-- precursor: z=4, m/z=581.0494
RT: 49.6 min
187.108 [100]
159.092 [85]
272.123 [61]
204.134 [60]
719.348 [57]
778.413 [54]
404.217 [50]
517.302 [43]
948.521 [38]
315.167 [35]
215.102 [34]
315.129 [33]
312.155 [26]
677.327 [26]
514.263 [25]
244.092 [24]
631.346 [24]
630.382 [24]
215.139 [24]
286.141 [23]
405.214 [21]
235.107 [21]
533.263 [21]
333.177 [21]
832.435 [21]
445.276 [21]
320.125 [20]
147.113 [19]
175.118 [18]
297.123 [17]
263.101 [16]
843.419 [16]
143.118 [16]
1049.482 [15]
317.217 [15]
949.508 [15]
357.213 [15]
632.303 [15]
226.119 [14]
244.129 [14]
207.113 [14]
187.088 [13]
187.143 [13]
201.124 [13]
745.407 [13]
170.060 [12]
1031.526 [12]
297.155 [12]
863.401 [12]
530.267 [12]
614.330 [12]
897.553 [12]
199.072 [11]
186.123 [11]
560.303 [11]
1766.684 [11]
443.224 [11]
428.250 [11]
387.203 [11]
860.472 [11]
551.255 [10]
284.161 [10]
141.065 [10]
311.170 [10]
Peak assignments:
  147.11 y1
  159.09 Imm-W
  186.12 y2-H2O
  187.11 y2-NH3
  204.13 y2
  297.16 b3-NH3
  315.13 ANE internal
  315.17 y3-H2O
  333.18 y3
  357.21 DKI internal
  404.22 y4
  428.25 ADKI internal
  443.22 b4
  514.26 b5
  517.30 y5
  630.38 y6
  677.33 b6
  745.41 y7
  863.40 b7
  1031.53 y10
  1049.48 b9
Call: KANEAYWADKISQADLLAEGK [secure]
Modifications: none | Molecular formula: C103H161N27O34 | Calculated mass: 2320.1699 Da | Precursor mass error: -0.6 ppm | Matched intensity: 43% | Bonds covered: 13 of 20 | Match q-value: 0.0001 | Neutral mass: 2320.168 Da | Residues the ladder does not order: K1-E4, A8-D9, K10-I11, S12-A14
Likely also present: DVGLFADGAAVK (2+), giving b2 215.10, b3 272.12, y3 317.22, y5 445.28, y6 560.30, y8 778.41, y10 948.52

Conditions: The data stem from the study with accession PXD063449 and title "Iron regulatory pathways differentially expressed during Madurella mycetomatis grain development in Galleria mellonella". The analysed material came from Madurella mycetomatis. Sample conditions: strain: MM55; material: mycelia; treatment: iron limitation; time: 7 days; medium: iron-deplete yeast nitrogen base with glucose and glutamine, pH 6.5; extract: SDS lysate, FASP tryptic digest. Digestion of the proteins employed trypsin. The mass spectrometer used was Q Exactive, with HCD as the fragmentation method.